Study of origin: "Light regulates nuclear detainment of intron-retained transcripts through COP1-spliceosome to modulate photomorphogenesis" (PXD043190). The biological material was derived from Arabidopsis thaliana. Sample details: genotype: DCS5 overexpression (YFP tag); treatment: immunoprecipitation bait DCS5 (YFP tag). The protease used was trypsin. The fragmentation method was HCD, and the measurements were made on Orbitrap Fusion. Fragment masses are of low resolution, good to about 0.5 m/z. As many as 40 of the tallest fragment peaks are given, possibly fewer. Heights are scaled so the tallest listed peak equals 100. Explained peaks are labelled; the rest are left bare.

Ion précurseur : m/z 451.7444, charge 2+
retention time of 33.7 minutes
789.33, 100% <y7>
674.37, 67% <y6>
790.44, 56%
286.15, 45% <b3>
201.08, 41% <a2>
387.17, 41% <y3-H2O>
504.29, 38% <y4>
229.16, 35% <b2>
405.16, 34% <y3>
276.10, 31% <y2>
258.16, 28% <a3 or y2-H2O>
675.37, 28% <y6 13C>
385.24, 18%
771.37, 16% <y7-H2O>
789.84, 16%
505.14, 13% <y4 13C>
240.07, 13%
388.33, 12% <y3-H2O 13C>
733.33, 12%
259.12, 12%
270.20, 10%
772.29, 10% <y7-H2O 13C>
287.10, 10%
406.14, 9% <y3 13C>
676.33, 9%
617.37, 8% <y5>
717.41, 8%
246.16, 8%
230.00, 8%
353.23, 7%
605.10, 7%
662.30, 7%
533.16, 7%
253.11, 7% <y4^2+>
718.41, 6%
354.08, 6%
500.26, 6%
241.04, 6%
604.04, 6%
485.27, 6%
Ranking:
- IDGLVEEK [99%]
Modifications: none; Error: -1.6 ppm; Explained intensity: 70%; Cleavages seen: 6 of 7; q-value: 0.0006; Measured neutral mass: 901.474 Da; Residues the ladder does not order: E7-K8